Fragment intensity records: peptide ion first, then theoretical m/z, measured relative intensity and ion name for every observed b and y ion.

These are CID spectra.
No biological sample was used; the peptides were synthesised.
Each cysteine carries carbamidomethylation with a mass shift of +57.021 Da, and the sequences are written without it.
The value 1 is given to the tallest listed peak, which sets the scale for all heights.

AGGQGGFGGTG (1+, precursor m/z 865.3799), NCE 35
428.189|0.091 b6
438.198|0.136 y5
495.220|0.273 y6
552.241|0.318 y7
575.257|0.636 b7
632.279|0.318 b8
689.300|0.364 b9
737.321|0.818 y9
790.348|1.000 b10
794.343|0.091 y10

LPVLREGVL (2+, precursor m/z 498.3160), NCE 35
211.144|0.040 b2
231.170|0.010 y2
310.213|0.050 b3
354.724|0.010 b6^2+
383.235|0.040 b7^2+
393.248|0.040 y7^2+
417.234|0.020 y4
423.297|0.080 b4
432.769|0.340 b8^2+
441.774|1.000 y8^2+
573.336|0.050 y5
579.398|0.020 b5
686.420|0.090 y6
708.440|0.010 b6
765.462|0.010 b7
785.488|0.130 y7
864.530|0.100 b8
882.541|0.100 y8

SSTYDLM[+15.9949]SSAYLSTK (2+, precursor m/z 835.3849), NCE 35
248.160|0.036 y2
276.119|0.036 b3
335.193|0.393 y3
439.182|0.048 b4
448.277|0.428 y4
502.242|0.071 y9^2+
554.209|0.143 b5
558.784|0.107 y10^2+
611.340|0.500 y5
616.297|0.048 y11^2+
667.293|0.179 b6
682.377|0.369 y6
697.829|0.298 y12^2+
748.353|0.762 y13^2+
769.409|0.643 y7
791.869|0.440 y14^2+
814.329|0.536 b7
856.441|1.000 y8
901.361|0.214 b8
988.393|0.190 b9
1003.477|0.917 y9
1059.430|0.238 b10
1116.561|0.619 y10
1222.493|0.286 b11
1231.588|0.714 y11
1335.577|0.345 b12
1394.651|0.226 y12
1422.609|0.060 b13
1495.698|0.024 y13
1523.657|0.143 b14

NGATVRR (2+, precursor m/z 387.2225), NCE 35
172.072|0.360 b2
175.119|1.000 y1
243.109|0.430 b3
266.172|0.100 y4^2+
300.167|0.040 b6^2+
301.690|0.210 y5^2+
330.201|0.500 y6^2+
331.220|0.250 y2
344.156|0.140 b4
430.288|0.160 y3
443.225|0.030 b5
531.336|0.430 y4
599.326|0.950 b6
602.373|0.110 y5
659.395|0.050 y6

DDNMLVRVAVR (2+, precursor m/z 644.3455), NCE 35
345.104|0.050 b3
406.777|0.010 y7^2+
444.293|0.040 y4
472.297|0.030 y8^2+
476.145|0.030 b4
507.755|0.010 b9^2+
529.319|1.000 y9^2+
557.290|0.020 b10^2+
586.832|0.750 y10^2+
589.229|0.020 b5
600.394|0.070 y5
812.547|0.010 y7
844.398|0.020 b7
943.467|0.010 b8
1014.504|0.030 b9
1113.572|0.100 b10

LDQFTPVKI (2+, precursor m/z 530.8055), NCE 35
229.118|0.150 b2
260.197|0.340 y2
357.177|0.200 b3
359.265|0.020 y3
416.750|0.300 y7^2+
456.318|1.000 y4
465.258|0.090 b8^2+
474.263|0.070 y8^2+
504.245|0.180 b4
557.366|0.360 y5
605.293|0.450 b5
702.346|0.010 b6
704.434|0.370 y6
801.414|0.450 b7
832.493|0.280 y7
929.509|0.230 b8
947.520|0.120 y8